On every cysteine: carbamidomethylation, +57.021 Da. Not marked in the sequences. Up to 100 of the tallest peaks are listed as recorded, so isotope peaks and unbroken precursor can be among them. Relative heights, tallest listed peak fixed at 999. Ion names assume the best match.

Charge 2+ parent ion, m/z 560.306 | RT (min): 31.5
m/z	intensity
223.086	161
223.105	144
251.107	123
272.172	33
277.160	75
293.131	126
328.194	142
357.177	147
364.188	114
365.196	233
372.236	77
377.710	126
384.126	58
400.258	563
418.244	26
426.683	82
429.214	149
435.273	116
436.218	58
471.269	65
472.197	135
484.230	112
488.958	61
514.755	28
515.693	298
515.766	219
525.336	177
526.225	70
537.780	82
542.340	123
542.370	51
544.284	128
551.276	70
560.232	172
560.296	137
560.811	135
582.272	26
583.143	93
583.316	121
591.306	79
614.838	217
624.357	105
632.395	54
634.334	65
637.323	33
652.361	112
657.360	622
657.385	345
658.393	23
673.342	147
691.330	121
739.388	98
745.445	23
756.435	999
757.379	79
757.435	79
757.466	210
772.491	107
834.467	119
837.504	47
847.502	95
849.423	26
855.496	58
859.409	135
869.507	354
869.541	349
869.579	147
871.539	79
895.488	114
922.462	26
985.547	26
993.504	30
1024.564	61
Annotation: 400.258 [y_4] | 542.340 [y_6] | 657.360 [y_7] | 756.435 [y_8] | 869.507 [y_9] | 251.107 [b_2] | 364.188 [b_3] | 739.388 [y_8-NH3] | 223.105 [a_2] | 357.177 [int(VDAA)] | 757.435 [y_8 13C]
Best match: SYLVDAAPGVK (prob. 0.99)
Monoisotopic mass: 1118.5972 Da
Precursor neutral mass: 1118.597 Da
Order taken from the database: S1-Y2, P8-K11

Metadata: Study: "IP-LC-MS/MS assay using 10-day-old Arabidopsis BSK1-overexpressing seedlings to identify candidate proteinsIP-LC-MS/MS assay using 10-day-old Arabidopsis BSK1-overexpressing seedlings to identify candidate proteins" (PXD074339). Source organism: Arabidopsis thaliana. Sample details: material: seedlings; time: 10 days; extract: anti-GFP immunoprecipitation. Digestion protease: trypsin. Mass spectrometer: timsTOF Pro. Fragmentation method: CID.